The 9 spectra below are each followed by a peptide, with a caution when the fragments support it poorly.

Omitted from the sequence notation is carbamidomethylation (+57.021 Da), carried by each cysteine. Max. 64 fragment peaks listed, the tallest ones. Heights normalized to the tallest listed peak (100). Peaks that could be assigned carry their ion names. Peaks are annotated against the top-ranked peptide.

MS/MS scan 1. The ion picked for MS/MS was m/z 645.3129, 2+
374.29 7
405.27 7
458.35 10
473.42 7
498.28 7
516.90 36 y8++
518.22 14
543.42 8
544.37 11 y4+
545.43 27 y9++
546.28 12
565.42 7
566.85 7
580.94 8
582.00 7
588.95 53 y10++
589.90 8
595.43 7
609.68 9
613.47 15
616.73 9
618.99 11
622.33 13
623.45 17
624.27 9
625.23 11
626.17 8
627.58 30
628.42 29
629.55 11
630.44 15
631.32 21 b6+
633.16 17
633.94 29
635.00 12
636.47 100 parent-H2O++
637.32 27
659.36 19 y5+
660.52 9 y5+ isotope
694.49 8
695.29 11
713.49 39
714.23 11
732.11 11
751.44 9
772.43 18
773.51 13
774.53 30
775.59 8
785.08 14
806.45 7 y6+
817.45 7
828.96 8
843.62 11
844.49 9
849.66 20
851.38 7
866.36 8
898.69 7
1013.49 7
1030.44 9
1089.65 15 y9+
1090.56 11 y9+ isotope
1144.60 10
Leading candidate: (+42.01)-ASGPEFDHLFK 70% / other 30%

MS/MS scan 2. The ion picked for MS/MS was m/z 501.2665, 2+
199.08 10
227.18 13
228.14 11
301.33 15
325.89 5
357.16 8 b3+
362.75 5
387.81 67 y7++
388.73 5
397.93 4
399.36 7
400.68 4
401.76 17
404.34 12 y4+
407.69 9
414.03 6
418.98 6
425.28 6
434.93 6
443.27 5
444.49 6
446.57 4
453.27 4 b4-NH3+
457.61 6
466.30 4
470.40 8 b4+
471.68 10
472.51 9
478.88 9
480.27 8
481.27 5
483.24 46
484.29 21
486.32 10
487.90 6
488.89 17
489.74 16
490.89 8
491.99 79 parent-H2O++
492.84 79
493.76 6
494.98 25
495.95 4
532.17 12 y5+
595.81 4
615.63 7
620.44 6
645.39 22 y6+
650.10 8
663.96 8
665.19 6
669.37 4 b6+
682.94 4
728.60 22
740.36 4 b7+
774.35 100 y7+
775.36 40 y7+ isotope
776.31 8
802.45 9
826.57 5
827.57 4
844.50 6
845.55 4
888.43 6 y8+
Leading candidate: INELQAADK 95%
Intensity explained: 41%

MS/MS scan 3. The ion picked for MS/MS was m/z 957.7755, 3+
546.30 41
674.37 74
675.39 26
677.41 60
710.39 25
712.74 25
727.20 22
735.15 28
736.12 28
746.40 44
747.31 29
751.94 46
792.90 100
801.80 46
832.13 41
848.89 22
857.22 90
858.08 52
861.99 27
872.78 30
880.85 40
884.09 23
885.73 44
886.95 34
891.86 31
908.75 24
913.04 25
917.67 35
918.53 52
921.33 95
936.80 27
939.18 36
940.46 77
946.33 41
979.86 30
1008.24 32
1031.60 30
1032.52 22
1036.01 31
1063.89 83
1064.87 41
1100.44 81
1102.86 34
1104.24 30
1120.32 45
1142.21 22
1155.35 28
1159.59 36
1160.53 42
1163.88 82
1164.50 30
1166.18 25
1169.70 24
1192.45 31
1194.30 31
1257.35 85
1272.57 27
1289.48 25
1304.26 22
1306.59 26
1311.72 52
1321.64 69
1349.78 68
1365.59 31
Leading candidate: not identified

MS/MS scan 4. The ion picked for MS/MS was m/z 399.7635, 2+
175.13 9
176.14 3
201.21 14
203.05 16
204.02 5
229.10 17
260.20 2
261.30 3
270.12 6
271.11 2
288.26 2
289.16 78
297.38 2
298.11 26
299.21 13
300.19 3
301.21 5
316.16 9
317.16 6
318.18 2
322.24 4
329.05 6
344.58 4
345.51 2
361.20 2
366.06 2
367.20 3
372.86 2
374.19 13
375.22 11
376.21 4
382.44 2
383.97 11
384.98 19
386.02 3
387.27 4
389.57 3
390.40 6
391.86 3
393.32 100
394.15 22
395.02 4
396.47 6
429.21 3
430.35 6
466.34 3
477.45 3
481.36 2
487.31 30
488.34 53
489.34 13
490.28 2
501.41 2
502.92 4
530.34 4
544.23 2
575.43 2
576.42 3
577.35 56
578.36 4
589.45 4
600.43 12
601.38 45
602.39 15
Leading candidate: no confident match

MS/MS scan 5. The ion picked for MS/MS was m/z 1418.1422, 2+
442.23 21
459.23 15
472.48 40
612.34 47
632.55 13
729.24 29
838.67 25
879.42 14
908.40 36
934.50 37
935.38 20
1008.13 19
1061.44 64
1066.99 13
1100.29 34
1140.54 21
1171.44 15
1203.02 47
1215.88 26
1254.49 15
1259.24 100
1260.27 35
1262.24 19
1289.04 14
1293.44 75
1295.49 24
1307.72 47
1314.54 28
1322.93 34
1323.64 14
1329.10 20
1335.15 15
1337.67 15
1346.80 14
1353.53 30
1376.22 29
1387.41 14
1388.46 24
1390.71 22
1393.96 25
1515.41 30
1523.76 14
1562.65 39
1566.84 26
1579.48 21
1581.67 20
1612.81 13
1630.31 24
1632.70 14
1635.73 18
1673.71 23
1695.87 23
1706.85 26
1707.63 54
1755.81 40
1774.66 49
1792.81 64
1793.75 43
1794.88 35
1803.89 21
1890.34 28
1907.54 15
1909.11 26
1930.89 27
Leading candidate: no reliable match

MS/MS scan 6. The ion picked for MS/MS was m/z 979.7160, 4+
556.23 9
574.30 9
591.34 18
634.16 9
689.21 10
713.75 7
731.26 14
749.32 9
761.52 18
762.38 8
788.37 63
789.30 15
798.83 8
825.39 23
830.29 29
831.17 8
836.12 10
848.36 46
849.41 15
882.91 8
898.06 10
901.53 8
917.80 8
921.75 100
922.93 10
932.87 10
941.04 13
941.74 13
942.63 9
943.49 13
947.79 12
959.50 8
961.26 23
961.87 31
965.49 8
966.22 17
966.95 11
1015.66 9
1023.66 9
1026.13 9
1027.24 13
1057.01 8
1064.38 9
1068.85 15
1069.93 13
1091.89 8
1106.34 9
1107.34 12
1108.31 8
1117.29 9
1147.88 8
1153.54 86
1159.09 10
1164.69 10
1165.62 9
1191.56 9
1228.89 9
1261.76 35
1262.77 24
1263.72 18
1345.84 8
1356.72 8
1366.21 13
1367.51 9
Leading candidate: no reliable match

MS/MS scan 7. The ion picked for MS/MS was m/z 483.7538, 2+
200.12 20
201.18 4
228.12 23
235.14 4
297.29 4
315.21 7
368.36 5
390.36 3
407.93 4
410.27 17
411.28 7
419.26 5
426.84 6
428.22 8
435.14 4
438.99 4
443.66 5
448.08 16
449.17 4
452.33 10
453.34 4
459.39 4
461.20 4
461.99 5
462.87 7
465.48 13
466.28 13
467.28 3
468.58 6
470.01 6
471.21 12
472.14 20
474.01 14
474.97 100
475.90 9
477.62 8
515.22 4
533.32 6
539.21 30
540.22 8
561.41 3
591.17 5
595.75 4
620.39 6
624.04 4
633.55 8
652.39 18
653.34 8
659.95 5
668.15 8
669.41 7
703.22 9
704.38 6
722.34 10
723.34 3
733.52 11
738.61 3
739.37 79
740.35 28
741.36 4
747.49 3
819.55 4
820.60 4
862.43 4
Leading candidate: unidentified

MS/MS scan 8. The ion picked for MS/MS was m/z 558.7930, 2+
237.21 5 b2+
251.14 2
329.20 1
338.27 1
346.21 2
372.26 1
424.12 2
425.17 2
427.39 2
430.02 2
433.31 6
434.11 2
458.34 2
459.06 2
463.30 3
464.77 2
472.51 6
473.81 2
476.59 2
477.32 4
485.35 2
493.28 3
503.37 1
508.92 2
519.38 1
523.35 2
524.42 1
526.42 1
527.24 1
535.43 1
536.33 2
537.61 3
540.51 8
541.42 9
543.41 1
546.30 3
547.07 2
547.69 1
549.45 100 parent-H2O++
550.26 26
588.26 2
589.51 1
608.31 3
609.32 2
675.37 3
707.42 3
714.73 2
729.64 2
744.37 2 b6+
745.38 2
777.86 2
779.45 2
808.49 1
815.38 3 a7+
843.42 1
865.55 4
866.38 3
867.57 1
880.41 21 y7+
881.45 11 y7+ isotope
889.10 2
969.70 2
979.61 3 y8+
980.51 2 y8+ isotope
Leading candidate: HVTYENVVR 45% / other 55%

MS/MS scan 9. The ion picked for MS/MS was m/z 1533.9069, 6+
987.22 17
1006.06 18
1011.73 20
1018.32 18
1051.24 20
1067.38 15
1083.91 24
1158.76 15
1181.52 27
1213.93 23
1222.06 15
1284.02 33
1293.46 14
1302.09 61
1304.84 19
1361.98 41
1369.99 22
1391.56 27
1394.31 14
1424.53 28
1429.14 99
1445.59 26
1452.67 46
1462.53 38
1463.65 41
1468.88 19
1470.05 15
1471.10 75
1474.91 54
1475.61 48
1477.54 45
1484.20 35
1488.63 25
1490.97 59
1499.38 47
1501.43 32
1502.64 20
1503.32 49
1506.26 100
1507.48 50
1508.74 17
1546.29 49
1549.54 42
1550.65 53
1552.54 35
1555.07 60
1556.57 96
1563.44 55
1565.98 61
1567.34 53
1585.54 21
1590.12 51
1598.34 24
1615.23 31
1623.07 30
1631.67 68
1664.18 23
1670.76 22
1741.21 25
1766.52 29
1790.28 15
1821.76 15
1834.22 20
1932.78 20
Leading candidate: no reliable match

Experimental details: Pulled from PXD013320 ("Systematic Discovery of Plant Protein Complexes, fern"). Source species: Ceratopteris richardii. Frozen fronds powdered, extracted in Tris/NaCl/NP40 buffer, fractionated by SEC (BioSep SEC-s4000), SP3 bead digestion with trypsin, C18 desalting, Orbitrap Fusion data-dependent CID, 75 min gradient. The protease here was trypsin. Data were collected on Orbitrap Fusion. Low-resolution MS/MS; allow 0.5 m/z on fragment masses.